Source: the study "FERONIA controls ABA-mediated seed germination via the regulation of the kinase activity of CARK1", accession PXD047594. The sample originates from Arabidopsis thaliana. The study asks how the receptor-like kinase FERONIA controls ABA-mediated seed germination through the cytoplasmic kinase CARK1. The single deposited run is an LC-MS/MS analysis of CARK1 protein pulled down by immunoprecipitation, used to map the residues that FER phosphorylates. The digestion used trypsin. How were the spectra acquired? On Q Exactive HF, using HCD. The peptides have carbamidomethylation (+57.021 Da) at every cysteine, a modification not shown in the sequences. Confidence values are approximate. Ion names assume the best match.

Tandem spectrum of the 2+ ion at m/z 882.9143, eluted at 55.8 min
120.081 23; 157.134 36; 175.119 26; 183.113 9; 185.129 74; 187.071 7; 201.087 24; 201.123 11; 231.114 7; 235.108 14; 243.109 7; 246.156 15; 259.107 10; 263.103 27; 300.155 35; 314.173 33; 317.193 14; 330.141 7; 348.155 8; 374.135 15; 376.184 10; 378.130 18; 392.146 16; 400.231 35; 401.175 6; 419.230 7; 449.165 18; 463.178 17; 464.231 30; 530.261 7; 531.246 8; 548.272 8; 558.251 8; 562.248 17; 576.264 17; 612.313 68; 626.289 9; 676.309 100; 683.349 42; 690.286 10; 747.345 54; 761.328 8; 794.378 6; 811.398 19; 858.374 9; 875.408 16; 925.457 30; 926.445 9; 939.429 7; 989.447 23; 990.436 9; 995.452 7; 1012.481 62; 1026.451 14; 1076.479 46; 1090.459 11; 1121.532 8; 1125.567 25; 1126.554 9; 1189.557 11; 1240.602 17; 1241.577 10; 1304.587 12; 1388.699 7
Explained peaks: no ion series assigned
Proposed peptide: unidentified
Precursor neutral mass: 1763.814 Da